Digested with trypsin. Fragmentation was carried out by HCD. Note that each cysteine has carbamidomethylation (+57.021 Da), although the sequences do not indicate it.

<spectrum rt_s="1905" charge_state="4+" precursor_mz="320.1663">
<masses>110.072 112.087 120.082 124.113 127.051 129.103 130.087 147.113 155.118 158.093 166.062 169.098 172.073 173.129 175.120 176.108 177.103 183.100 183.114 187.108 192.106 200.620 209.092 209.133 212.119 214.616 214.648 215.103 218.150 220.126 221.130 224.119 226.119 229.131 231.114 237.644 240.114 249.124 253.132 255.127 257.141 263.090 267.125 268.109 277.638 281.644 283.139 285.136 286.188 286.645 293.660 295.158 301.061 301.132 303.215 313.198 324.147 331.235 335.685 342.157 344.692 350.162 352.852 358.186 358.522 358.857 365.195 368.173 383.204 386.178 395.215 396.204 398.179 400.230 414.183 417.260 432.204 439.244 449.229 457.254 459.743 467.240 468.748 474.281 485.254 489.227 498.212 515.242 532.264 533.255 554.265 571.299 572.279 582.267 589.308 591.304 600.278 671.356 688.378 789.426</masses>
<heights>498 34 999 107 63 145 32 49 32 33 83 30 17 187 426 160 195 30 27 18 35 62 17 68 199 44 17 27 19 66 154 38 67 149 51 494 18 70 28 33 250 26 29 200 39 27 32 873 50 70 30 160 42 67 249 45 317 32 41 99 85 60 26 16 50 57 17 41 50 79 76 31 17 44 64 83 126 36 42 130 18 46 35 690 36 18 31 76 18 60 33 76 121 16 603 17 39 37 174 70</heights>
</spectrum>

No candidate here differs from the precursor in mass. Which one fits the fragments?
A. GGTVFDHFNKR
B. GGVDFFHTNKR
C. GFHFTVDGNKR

The answer is GFHFTVDGNKR, option C.

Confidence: firm
Matched peaks: Imm-H at 110.072, Imm-R-NH3 at 112.087, Imm-F at 120.082, y1-NH3 at 158.093, internal-GN at 172.073, y1 at 175.120, a2 at 177.103, internal-VD-CO at 187.108, y3-NH3^2+ at 200.620, y3^2+ at 209.133, internal-VD at 215.103, internal-FT-CO at 221.130, y4-NH3^2+ at 229.131, internal-FT-H2O at 231.114, y4^2+ at 237.644, internal-FT at 249.124, internal-FH-CO at 257.141, internal-FH at 285.136, y2-NH3 at 286.188, y5-NH3^2+ at 286.645, y5^2+ at 295.158, y2 at 303.215, b3-H2O at 324.147, y6-H2O^2+ at 335.685, b3 at 342.157, y6^2+ at 344.692, y9^3+ at 358.522, y9^3+ 13C at 358.857, y7^2+ at 395.215, y3-NH3 at 400.230, y3 at 417.260, internal-FHF at 432.204, y4-NH3 at 457.254, y8-H2O^2+ at 459.743, y8^2+ at 468.748, y4 at 474.281, internal-HFTV at 485.254, b4 at 489.227, internal-FHFT at 533.255, y5-H2O at 571.299, y5-NH3 at 572.279, y5 at 589.308, y6-NH3 at 671.356, y6 at 688.378, y7 at 789.426